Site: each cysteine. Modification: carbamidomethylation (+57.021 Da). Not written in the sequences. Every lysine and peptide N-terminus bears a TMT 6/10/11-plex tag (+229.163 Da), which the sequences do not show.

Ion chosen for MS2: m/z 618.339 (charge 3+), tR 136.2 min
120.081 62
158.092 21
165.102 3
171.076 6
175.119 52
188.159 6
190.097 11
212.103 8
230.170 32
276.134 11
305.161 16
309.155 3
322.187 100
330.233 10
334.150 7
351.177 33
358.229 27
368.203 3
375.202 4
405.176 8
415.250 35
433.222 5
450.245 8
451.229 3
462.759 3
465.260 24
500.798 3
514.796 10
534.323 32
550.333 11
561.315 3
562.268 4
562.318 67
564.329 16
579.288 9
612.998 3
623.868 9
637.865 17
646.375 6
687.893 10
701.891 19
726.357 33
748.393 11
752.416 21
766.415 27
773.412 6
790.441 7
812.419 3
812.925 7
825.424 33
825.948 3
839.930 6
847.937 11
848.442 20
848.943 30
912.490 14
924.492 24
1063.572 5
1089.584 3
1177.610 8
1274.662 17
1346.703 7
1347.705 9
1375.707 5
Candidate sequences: {"QGFPNRVVFQEFR": "near certain, 99%"}
Formula: C83[13C]4H130N23[15N]O21; Explained intensity: 75%; Bonds covered: 11 of 12; Taxon: Homo sapiens
Marked peaks:
| m/z | ion |
|---|---|
| 322.187 | y(2) |
| 562.318 | b(3) |
| 120.081 | imm. F |
| 175.119 | y(1) |
| 415.250 | b(2) |
| 825.424 | y(6) |
| 726.357 | y(5) |
| 230.170 | intact tag |
| 534.323 | a(3) |
| 358.229 | b(1) |
| 766.415 | b(11)²⁺ |
| 924.492 | y(7) |
| 465.260 | b(6)²⁺ |
| 158.092 | y(1)-NH3 |
| 701.891 | b(10)²⁺ |
| 637.865 | b(9)²⁺ |
| 1274.662 | y(10)-NH3 |
| 564.329 | b(8)²⁺ |
| 305.161 | y(2)-NH3 |
| 912.490 | b(6)-NH3 |
| 276.134 | int. FQ |
| 748.393 | y(12)²⁺ |
| 514.796 | b(7)²⁺ |
| 330.233 | a(1) |
| 579.288 | y(4) |
| 1177.610 | y(9)-NH3 |
| 212.103 | int. PN |
| 405.176 | int. FQE |
| 773.412 | b(5) |
| 1063.572 | y(8)-NH3 |
| 433.222 | y(3)-H2O |
| 375.202 | int. VFQ |
| 368.203 | int. PNR |
| 451.229 | y(3) |

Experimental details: This one is from Homo sapiens. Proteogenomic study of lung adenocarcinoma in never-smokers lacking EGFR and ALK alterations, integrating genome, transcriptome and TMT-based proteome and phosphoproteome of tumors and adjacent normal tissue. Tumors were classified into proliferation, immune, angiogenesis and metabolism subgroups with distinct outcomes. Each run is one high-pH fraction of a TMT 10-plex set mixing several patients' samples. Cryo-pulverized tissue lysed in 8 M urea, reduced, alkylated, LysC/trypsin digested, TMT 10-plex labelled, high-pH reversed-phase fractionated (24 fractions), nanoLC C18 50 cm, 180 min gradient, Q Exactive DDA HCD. Sample details: material: lung tissue; clinical group: never-smoker lung adenocarcinoma without EGFR or ALK alteration; extract: tryptic peptides, high-pH reversed-phase fraction, global proteome; fraction: 5. The digest was prepared with trypsin. The mass spectrometer used was Q Exactive, with HCD as the fragmentation method.